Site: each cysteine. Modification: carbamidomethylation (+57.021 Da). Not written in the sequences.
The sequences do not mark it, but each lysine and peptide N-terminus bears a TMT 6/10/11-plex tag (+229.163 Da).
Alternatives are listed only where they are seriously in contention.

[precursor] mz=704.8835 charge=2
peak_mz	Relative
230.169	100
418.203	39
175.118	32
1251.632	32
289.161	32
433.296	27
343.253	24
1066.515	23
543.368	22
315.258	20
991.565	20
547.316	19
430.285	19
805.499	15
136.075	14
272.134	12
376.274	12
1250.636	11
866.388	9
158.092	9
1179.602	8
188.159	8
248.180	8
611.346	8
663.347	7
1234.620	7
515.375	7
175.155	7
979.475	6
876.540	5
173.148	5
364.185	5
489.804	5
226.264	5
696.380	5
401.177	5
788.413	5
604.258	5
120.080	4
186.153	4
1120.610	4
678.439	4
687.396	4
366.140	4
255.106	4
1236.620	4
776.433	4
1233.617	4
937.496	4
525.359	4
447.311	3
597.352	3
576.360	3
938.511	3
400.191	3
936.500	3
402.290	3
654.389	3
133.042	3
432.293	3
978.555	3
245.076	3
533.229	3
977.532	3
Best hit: LSLYVADENR
Certainty: very strong, 99%
Not ruled out: none found
Mods: only the fixed ones | Monoisotopic mass: 1407.7561 Da | Precursor error: -2.6 ppm | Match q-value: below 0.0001 | Source protein: E3 ubiquitin-protein ligase NEDD4-like (NEDD4L, Q96PU5) | Position in protein: 47-56 | Taxon: Homo sapiens | Precursor neutral mass: 1407.752 Da | Residues the ladder does not order: Y4-V5
Ion assignments: 175.118 (y1); 289.161 (y2); 418.203 (y3); 533.229 (y4); 866.388 (y7); 979.475 (y8); 1066.515 (y9); 343.253 (b1); 430.285 (b2); 543.368 (b3); 805.499 (b5); 876.540 (b6); 991.565 (b7); 1120.610 (b8); 158.092 (y1-NH3); 272.134 (y2-NH3); 400.191 (y3-H2O); 401.177 (y3-NH3); 525.359 (b3-H2O); 315.258 (a1); 402.290 (a2); 515.375 (a3); 245.076 (int(DE)); 364.185 (int(SLY)); 136.075 (Y immonium); 230.169 (cleaved tag)

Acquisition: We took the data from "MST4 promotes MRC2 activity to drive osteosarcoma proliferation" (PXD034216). The sample derives from Homo sapiens. Conditions of this sample: strain: SaOS-2; material: osteosarcoma cells; tmt mix: MST4 overexpression and empty vector control, three replicates each. Protease for the digest: trypsin. Instrument = Orbitrap Fusion; fragmentation = HCD.